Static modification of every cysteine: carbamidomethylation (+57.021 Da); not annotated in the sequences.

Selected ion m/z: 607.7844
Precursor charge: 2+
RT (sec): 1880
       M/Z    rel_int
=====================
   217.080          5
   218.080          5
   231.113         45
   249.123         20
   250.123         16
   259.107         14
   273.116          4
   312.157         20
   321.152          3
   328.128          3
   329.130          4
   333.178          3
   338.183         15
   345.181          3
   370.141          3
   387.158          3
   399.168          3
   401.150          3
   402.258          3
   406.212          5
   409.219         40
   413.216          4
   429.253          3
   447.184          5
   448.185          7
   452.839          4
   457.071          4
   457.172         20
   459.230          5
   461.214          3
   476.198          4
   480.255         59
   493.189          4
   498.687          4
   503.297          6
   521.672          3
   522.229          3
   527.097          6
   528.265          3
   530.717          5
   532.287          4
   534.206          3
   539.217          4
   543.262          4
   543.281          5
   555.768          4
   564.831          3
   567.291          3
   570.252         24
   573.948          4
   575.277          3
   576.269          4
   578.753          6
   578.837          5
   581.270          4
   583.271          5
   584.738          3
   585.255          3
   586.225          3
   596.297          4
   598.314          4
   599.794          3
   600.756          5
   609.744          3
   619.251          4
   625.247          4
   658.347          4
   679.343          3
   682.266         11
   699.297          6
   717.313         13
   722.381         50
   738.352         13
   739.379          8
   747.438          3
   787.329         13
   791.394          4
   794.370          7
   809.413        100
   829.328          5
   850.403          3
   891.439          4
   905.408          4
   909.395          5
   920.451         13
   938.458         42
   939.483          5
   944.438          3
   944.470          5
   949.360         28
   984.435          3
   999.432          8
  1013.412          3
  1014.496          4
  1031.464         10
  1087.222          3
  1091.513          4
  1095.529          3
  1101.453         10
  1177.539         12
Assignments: 338.183 y2 +YR, 409.219 y3 +A, 480.255 y4 +A, 722.381 y6 +LE, 809.413 y7 +S, 938.458 y8 +E, 543.262 y9++ +F, 493.189 b4, 321.152 y2-NH3, 791.394 y7-H2O, 920.451 y8-H2O, 461.214 y8-NH3++, 259.107 b2-H2O, 717.313 b6-H2O, 249.123 a2, 217.080 internal ES
Call: EFESLEAAYR
Assignment confidence: 0.99
Modifications: none; Formula: C54H79N13O19; Monoisotopic mass: 1213.5615 Da; Explained intensity: 43%; Protein match: histidine kinase (CCNA_02842, A0A0H3CAU7); Residues: 52-61; Taxon: Caulobacter vibrioides; Measured neutral mass: 1213.554 Da; Stretches of unproven order: L5-E6, Y9-R10

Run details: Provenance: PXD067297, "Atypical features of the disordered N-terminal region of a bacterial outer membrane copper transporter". organism=Caulobacter vibrioides NA1000. Recorded for this sample: strain: NA1000; medium: PYE. Peptides were generated by digestion with trypsin. MS/MS acquired on timsTOF Pro.